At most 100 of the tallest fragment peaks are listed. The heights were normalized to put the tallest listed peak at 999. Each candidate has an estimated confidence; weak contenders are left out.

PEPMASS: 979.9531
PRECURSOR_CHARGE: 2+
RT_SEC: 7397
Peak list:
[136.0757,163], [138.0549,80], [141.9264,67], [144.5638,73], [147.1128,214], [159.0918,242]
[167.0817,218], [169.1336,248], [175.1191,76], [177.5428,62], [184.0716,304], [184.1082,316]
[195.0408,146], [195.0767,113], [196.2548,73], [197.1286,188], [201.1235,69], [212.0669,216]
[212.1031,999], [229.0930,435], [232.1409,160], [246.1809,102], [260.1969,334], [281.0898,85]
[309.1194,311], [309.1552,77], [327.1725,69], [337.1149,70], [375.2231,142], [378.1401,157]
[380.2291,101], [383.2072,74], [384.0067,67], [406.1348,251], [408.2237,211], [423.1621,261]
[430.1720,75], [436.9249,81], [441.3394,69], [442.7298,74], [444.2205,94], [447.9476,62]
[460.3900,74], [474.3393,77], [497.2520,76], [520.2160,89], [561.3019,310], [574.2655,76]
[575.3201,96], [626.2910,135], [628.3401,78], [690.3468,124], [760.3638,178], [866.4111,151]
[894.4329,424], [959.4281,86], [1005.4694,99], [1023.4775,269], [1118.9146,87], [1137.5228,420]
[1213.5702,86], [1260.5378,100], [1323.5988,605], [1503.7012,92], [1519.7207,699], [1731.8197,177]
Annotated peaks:
147.1128 y1 +K
260.1969 y2 +L
375.2231 y3 +D
561.3019 y4 +W
690.3468 y5 +E
894.4329 y7 +GF
1023.4775 y8 +E
1137.5228 y9 +N
1323.5988 y10 +W
1519.7207 y12 +PV
760.3638 y12^2+
229.0930 b2 +NN
1005.4694 y8-H2O
212.0669 b2-NH3
309.1194 b3-NH3
423.1621 b4-NH3
520.2160 b5-NH3
169.1336 int(PV-CO)
184.1082 int(NP-CO)
197.1286 int(PV)
212.1031 int(NP)
309.1552 int(PNP)
383.2072 int(PVW)
408.2237 int(PNPV)
430.1720 int(WNE)
497.2520 int(NPVW)
626.2910 int(PVWNE)
159.0918 imm W
ID: NNPNPVWNEGFEWDLK
Chance of being right: 99%
Modified residues: none
Formula: C90H123N23O27
Error: -2.2 ppm
Backbone bonds with an ion: 11 of 15
Protein match: Dysferlin, limb girdle muscular dystrophy 2B (autosomal recessive) (dysf, A0A8C4H4J8)
Organism: Dicentrarchus labrax
Neutral mass: 1957.892 Da
Order not shown by the fragments: P3-N4, P5-V6, G10-F11

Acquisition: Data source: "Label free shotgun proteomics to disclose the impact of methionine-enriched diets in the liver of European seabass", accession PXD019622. Sample organism: Dicentrarchus labrax. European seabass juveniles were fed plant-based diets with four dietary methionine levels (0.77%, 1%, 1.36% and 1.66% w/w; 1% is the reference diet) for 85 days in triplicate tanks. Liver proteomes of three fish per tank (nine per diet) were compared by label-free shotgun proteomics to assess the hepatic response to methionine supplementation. The sample: material: liver; time: 85 days of feeding. Enzyme: trypsin. Spectrometer: Q Exactive.